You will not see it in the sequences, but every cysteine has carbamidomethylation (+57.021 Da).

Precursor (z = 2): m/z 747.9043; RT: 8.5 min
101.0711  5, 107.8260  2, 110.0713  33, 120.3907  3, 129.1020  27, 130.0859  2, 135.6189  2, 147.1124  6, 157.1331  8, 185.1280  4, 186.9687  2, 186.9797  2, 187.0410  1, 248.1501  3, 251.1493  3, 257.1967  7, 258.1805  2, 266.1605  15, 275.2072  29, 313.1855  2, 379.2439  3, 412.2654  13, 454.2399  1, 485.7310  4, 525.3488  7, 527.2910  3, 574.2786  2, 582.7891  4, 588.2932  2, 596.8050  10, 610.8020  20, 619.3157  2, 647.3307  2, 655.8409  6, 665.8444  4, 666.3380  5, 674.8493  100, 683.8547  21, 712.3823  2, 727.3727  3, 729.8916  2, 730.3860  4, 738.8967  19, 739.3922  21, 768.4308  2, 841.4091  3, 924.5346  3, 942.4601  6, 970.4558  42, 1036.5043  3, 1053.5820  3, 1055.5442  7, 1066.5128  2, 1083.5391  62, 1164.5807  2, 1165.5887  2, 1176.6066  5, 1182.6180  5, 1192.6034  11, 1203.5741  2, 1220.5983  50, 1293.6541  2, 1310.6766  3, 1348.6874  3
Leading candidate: ALQEERNELHKK
Posterior probability: 0.99
Next best: nothing close
Error: -0.7 ppm
Matched intensity: 89%
Bond coverage: 11 of 11
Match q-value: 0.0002
Protein match: Beta-taxilin (TXLNB, Q8N3L3)
Neutral mass: 1493.794 Da
Peak identities:
ion	m/z
immonium Q	101.0711
immonium H	110.0713
y1-H2O	129.1020
y1-NH3	130.0859
y1	147.1124
a2	157.1331
b2	185.1280
internal LH	251.1493
y2-H2O	257.1967
y2-NH3	258.1805
internal HK	266.1605
y2	275.2072
b3	313.1855
internal LHK	379.2439
y3	412.2654
b8^2	485.7310
y4	525.3488
y8^2	527.2910
b10^2	610.8020
y10-NH3^2	647.3307
y10^2	655.8409
b11-H2O^2	665.8444
b11-NH3^2	666.3380
b11^2	674.8493
y11^2	712.3823
b6	727.3727
prec-H2O^2	738.8967
prec-NH3^2	739.3922
y6	768.4308
b7	841.4091
y7	924.5346
a8	942.4601
b8	970.4558
y8	1053.5820
a9	1055.5442
b9-NH3	1066.5128
b9	1083.5391
y9-NH3	1165.5887
y9	1182.6180
a10	1192.6034
b10-NH3	1203.5741
b10	1220.5983
y10-NH3	1293.6541
y10	1310.6766
b11	1348.6874

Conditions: Source organism: Homo sapiens. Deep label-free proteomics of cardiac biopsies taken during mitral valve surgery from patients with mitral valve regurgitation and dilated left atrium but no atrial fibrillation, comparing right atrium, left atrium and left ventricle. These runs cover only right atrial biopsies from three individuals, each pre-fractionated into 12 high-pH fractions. Recorded for this sample: material: right atrium biopsy; clinical group: mitral valve regurgitation; fraction: 12. Digestion enzyme: trypsin. Mass spectrometer Q Exactive, fragmentation HCD.